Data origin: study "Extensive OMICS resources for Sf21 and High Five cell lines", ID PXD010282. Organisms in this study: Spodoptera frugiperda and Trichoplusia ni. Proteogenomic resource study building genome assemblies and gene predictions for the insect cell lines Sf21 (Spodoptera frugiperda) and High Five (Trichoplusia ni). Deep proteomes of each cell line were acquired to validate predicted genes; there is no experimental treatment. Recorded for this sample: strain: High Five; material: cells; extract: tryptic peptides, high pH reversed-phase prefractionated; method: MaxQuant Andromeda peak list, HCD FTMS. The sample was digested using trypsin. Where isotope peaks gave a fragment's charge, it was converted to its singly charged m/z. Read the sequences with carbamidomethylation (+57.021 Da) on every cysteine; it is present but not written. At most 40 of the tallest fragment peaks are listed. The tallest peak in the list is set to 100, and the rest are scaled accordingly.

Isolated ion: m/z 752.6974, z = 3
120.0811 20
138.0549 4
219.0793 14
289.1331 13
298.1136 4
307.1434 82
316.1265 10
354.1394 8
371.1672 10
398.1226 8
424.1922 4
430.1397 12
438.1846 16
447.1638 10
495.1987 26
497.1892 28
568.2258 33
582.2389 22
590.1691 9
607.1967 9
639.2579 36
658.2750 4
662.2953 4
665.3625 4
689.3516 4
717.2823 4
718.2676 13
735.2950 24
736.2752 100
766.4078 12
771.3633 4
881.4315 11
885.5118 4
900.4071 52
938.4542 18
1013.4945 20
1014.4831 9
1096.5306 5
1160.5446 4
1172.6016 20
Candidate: DERQELELFGTGN(+0.98)TGINFSK
Assignment confidence: very likely, 90%
Close rivals: none in contention
Theoretical neutral mass: 2255.0706 Da | Intensity explained: 22% | Bonds covered: 9 of 19 | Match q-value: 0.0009 | Precursor neutral mass: 2255.070 Da | Residues the ladder does not order: D1-E5, G10-T11, G15-K20
Peaks accounted for: 900.4071 = b7+, 1013.4945 = b8+, 120.0811 = Imm-F, 938.4542 = y9+, 766.4078 = y7+, 881.4315 = y8+, 1096.5306 = y11+, 1160.5446 = b9+, 665.3625 = y6+, 771.3633 = b6+, 658.2750 = b5+